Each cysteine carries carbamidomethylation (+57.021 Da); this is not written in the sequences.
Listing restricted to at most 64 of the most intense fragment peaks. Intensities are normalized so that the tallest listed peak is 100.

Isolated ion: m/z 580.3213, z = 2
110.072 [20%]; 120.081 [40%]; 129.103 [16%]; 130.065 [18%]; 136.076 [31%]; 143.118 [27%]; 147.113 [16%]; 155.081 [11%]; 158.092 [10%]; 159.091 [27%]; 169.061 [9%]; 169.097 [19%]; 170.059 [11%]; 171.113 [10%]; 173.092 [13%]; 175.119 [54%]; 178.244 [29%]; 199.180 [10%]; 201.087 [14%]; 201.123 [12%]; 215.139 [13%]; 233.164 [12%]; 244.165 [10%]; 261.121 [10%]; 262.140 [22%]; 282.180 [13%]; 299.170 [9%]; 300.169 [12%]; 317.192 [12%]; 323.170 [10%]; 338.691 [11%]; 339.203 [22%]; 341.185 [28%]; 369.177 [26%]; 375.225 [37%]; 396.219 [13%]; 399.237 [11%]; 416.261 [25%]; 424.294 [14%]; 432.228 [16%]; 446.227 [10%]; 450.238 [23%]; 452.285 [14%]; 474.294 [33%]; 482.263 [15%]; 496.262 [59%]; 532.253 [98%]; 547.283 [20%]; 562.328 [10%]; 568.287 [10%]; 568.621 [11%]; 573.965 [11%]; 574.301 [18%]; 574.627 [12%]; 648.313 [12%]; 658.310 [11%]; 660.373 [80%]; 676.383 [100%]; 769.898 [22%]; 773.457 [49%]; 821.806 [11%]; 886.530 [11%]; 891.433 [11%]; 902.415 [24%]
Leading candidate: EGSLLWVLDK (confidence 0.99)
Elemental formula: C54H86N12O16
Monoisotopic mass: 1158.6285 Da
Matched intensity: 24%
Backbone bonds with an ion: 6 of 9
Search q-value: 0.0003
Measured neutral mass: 1158.628 Da
Residues the ladder does not order: E1-L4
Fragment annotation:
110.072 [20%] = ?; 120.081 [40%] = ?; 129.103 [16%] = y1-H2O; 130.065 [18%] = ?; 136.076 [31%] = ?; 143.118 [27%] = ?; 147.113 [16%] = y1; 155.081 [11%] = ?; 158.092 [10%] = ?; 159.091 [27%] = immonium W; 169.061 [9%] = b2-H2O; 169.097 [19%] = ?; 170.059 [11%] = ?; 171.113 [10%] = ?; 173.092 [13%] = ?; 175.119 [54%] = ?; 178.244 [29%] = ?; 199.180 [10%] = ?; 201.087 [14%] = ?; 201.123 [12%] = ?; 215.139 [13%] = ?; 233.164 [12%] = ?; 244.165 [10%] = ?; 261.121 [10%] = ?; 262.140 [22%] = y2; 282.180 [13%] = ?; 299.170 [9%] = ?; 300.169 [12%] = ?; 317.192 [12%] = ?; 323.170 [10%] = ?; 338.691 [11%] = ?; 339.203 [22%] = ?; 341.185 [28%] = ?; 369.177 [26%] = b4-H2O; 375.225 [37%] = y3; 396.219 [13%] = ?; 399.237 [11%] = int(LWV); 416.261 [25%] = ?; 424.294 [14%] = ?; 432.228 [16%] = ?; 446.227 [10%] = ?; 450.238 [23%] = ?; 452.285 [14%] = ?; 474.294 [33%] = y4; 482.263 [15%] = b5-H2O; 496.262 [59%] = ?; 532.253 [98%] = ?; 547.283 [20%] = ?; 562.328 [10%] = ?; 568.287 [10%] = ?; 568.621 [11%] = ?; 573.965 [11%] = ?; 574.301 [18%] = ?; 574.627 [12%] = ?; 648.313 [12%] = ?; 658.310 [11%] = ?; 660.373 [80%] = y5; 676.383 [100%] = ?; 769.898 [22%] = ?; 773.457 [49%] = y6; 821.806 [11%] = ?; 886.530 [11%] = ?; 891.433 [11%] = ?; 902.415 [24%] = ?

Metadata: organism=Moorella thermoacetica ATCC 39073. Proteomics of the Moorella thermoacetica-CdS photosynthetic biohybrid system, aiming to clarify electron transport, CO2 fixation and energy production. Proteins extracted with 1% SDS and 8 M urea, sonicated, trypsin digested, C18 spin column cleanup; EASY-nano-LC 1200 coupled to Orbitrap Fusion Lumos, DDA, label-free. The sample: strain: ATCC 39073. The peptides come from proteins digested with trypsin. The fragmentation method was HCD, and the measurements were made on Orbitrap Fusion Lumos.